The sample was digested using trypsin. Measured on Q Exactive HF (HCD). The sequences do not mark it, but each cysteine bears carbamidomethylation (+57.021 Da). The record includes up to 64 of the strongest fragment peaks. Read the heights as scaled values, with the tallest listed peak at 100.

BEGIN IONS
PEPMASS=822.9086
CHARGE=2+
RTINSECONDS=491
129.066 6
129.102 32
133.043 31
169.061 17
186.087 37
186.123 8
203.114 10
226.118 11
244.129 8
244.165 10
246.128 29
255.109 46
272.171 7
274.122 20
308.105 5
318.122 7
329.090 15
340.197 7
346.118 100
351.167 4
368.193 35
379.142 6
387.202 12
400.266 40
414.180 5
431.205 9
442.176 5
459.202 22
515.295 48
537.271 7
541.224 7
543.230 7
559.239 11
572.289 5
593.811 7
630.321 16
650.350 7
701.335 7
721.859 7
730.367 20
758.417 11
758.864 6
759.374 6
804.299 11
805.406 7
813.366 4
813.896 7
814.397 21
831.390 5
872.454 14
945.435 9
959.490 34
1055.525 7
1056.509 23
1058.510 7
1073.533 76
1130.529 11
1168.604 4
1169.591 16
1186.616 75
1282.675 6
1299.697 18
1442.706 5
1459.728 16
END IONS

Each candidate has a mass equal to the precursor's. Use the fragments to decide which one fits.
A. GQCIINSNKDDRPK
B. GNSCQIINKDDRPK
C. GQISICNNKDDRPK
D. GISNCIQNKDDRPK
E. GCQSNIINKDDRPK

Final answer: A, GQCIINSNKDDRPK.

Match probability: 99%
Annotation: 129.10 y1-H2O, 133.04 imm C(cam), 169.06 b2-NH3, 186.09 b2, 244.13 int(KD), 244.17 y2, 246.13 int(CI-CO), 274.12 int(CI), 318.12 a3, 329.09 b3-NH3, 346.12 b3, 400.27 y3, 431.21 a4, 442.18 b4-NH3, 459.20 b4, 515.30 y4, 537.27 y9^2, 572.29 b5, 593.81 y10^2, 630.32 y5, 650.35 y11^2, 701.34 b12^2, 721.86 y12-NH3^2, 730.37 y12^2, 758.42 y6, 813.90 prec-H2O^2, 814.40 prec-NH3^2, 872.45 y7, 959.49 y8, 1055.53 y9-H2O, 1056.51 y9-NH3, 1073.53 y9, 1130.53 b10, 1168.60 y10-H2O, 1169.59 y10-NH3, 1186.62 y10, 1282.68 y11-NH3, 1299.70 y11, 1442.71 y12-NH3, 1459.73 y12